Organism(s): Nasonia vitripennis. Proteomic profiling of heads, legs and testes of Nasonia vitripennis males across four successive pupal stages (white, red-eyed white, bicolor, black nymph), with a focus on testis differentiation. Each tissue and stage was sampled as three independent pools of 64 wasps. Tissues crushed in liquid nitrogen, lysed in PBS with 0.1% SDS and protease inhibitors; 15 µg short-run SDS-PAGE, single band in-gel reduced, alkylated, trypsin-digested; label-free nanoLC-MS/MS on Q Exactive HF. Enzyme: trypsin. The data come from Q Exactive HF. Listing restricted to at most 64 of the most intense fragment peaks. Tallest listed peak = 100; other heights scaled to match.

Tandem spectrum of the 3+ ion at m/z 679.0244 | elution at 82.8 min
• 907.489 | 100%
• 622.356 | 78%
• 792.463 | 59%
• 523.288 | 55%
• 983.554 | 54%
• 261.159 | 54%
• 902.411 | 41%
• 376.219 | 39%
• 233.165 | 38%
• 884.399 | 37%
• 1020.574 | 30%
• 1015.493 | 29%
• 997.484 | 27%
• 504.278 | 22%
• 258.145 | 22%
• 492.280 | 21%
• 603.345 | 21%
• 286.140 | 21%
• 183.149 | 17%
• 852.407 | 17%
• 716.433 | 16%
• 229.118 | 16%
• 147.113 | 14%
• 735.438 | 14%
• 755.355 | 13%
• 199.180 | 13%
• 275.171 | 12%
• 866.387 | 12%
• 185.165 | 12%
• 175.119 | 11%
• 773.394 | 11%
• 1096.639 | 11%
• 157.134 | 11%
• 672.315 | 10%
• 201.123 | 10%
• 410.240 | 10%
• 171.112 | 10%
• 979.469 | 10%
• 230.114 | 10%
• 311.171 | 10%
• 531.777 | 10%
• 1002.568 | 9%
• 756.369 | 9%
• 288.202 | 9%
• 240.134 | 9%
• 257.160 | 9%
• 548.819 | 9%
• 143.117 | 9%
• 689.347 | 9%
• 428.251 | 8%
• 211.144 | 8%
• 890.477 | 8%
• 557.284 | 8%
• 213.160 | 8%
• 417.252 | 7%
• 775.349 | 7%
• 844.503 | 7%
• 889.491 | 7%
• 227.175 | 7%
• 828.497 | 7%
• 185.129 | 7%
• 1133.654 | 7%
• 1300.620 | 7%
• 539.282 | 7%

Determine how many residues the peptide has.
It contains 19 residues.

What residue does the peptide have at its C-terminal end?
K = lysine.

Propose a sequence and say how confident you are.
LGGTVEDTELIDGIVFTQK
Estimated confidence: 0.99
Runners-up: nothing close

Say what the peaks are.
907.489 (y8), 622.356 (y5), 792.463 (y7), 523.288 (y4), 902.411 (b9), 376.219 (y3), 884.399 (b9-H2O), 1020.574 (y9), 1015.493 (b10), 997.484 (b10-H2O), 258.145 (y2-NH3), 286.140 (internal IDG), 229.118 (internal VE), 147.113 (y1), 735.438 (y6), 755.355 (b8-H2O), 199.180 (internal LI-CO), 275.171 (y2), 185.165 (internal IV-CO), 672.315 (b7), 201.123 (internal TV), 410.240 (b5-H2O), 171.112 (b2), 230.114 (internal TQ), 311.171 (b4-H2O), 1002.568 (y9-H2O), 257.160 (y2-H2O), 143.117 (a2), 428.251 (b5), 213.160 (internal IV), 417.252 (internal GIVF), 227.175 (internal LI), 1133.654 (y10), 1300.620 (b13), 539.282 (b6-H2O)

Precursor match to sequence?
By calculation the m/z is 679.0246, which means an error of -0.4 ppm.

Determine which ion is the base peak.
What appears at m/z 907.489 is y8, namely the last 8 residues (DGIVFTQK), charge 1+.

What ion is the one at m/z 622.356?
The peak at m/z 622.356 is assigned to y5, which represents the last 5 residues (VFTQK), charge 1+.